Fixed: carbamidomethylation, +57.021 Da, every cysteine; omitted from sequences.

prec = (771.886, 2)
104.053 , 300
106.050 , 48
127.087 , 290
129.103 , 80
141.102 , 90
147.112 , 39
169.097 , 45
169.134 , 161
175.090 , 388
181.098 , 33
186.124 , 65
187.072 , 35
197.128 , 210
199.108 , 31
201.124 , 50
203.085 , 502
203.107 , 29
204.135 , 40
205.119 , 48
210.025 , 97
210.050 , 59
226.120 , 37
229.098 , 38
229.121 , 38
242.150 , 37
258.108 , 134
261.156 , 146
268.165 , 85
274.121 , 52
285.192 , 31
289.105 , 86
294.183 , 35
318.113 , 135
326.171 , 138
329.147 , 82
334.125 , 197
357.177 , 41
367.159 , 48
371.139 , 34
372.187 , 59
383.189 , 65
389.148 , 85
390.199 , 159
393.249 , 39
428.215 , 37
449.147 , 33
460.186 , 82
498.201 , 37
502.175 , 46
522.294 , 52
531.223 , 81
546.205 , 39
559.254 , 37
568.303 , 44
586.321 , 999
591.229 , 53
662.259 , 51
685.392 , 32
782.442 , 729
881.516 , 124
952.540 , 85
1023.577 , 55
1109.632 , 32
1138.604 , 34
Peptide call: AMMADAAVPVPVEGGK, probability 99%
PTMs: none
Calculated monoisotopic mass: 1541.7582 Da
Bond coverage: 13 of 15
From protein: DUF541 domain-containing protein (H16_A2977, Q0K7G8)
Location: 202-217
Taxon: Cupriavidus necator
Measured neutral mass: 1541.757 Da
Residues whose order the peaks leave open: A1-M2, P11-V12
Peaks accounted for:
| m/z | ion |
|---|---|
| 147.112 | y_1 |
| 204.135 | y_2 |
| 261.156 | y_3 |
| 390.199 | y_4 |
| 586.321 | y_6 |
| 685.392 | y_7 |
| 782.442 | y_8 |
| 881.516 | y_9 |
| 952.540 | y_10 |
| 1023.577 | y_11 |
| 1138.604 | y_12 |
| 203.085 | b_2 |
| 334.125 | b_3 |
| 591.229 | b_6 |
| 662.259 | b_7 |
| 129.103 | y_1-H2O |
| 186.124 | y_2-H2O |
| 372.187 | y_4-H2O |
| 568.303 | y_6-H2O |
| 502.175 | b_5-H2O |
| 175.090 | a_2 |
| 169.134 | int(VP-CO) |
| 187.072 | int(AD) |
| 197.128 | int(VP) |
| 242.150 | int(AAV) |
| 258.108 | int(ADA) |
| 268.165 | int(AVP) |
| 294.183 | int(PVP) |
| 318.113 | int(MAD) |
| 326.171 | int(PVE) |
| 329.147 | int(ADAA) |
| 357.177 | int(DAAV) |
| 389.148 | int(MADA) |
| 393.249 | int(VPVP) |
| 522.294 | int(PVPVE) |
| 104.053 | Imm-M |

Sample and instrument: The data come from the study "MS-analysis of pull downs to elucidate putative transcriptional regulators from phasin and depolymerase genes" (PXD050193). The sample comes from Cupriavidus necator H16. The proteins were cleaved with trypsin. Measured on Q Exactive HF. Multiply charged fragments may be listed at their singly charged m/z, since the data were charge-deconvoluted.